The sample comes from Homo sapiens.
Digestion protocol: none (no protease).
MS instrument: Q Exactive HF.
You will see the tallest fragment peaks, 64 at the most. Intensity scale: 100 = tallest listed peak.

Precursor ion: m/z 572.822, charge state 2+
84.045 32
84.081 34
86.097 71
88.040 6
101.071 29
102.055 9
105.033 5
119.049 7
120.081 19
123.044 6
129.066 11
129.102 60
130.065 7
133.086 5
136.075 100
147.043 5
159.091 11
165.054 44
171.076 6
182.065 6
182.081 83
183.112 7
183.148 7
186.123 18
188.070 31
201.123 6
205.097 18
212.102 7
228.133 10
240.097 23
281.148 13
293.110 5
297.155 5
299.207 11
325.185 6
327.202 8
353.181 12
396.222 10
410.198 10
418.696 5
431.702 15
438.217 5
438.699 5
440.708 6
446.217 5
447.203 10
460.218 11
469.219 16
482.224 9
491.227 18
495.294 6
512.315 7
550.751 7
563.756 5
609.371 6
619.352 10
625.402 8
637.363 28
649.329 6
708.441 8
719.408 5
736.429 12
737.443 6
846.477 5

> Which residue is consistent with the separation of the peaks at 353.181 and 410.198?
For a gap of 57.017, the match is glycine (G), with residue mass 57.021.

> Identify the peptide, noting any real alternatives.
[-17.0265]-QQIGKVVQVY 0.99

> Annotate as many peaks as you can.
a1 84.05
imm(K-NH3) 84.08
imm(L/I) 86.10
imm(Q) 101.07
imm(Y) 136.08
y1 182.08
internal GK 186.12
a2 212.10
internal VQ 228.13
b2 240.10
y2 281.15
internal IGK 299.21
a3 325.19
internal VVQ 327.20
b3 353.18
b4 410.20
a6 609.37
b6-H2O 619.35
b6 637.36
a7 708.44
b7-NH3 719.41
b7 736.43
b8-H2O 846.48

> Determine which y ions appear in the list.
y1 and y2.

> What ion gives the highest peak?
Ion imm(Y) is the peak at m/z 136.075: the immonium ion of tyrosine.

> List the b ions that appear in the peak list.
b2, b3, b4, b6 and b7.